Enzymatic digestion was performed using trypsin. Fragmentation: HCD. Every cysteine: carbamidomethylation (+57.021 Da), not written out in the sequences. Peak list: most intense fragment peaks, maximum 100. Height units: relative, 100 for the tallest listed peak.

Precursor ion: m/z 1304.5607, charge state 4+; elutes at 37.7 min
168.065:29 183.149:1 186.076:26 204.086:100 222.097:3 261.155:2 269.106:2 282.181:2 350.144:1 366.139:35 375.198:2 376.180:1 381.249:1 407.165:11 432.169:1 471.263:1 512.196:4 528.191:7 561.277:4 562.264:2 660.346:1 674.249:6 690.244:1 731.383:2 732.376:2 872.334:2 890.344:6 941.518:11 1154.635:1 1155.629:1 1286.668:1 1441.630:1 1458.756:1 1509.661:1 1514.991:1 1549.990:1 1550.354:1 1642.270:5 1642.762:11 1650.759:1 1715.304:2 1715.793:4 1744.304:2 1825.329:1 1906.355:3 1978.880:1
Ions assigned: 261.16 = y_3 +GGK, 375.20 = y_4 +N, 561.28 = y_5 +W, 660.35 = y_6 +V, 731.38 = y_7 +A, 941.52 = y_9 +PI, 471.26 = y_9++, 1154.64 = y_11 +NV, 269.11 = b_2 +MH, 432.17 = b_3 +Y, 890.34 = b_7, 872.33 = b_7-H2O, 168.07 = HexNAc-2H2O, 186.08 = HexNAc-H2O, 204.09 = HexNAc, 366.14 = HexHexNAc, 512.20 = HexHexNAcFuc, 528.19 = Hex2HexNAc, 1642.27 = Y1++, 1715.30 = Y1+Fuc++, 282.18 = internal PIA, 381.25 = internal VPIA, 1155.63 = y_11 iso1, 1642.76 = Y1++ iso1, 1715.79 = Y1+Fuc++ iso1
Rank 1: MHYDQSQPPYYN(HexNAc5Hex6Fuc1)VTAMNVPIAVWNGGK picked at isotope +1 (90%)
Modifications: an N-glycan of composition HexNAc5Hex6Fuc1 on N12 | Formula: C221H337N41O99S2 | Calculated mass: 5213.2038 Da | Matched intensity: 86% | Backbone bonds with an ion: 10 of 26 | Observed mass: 5214.214 Da (M+1 peak)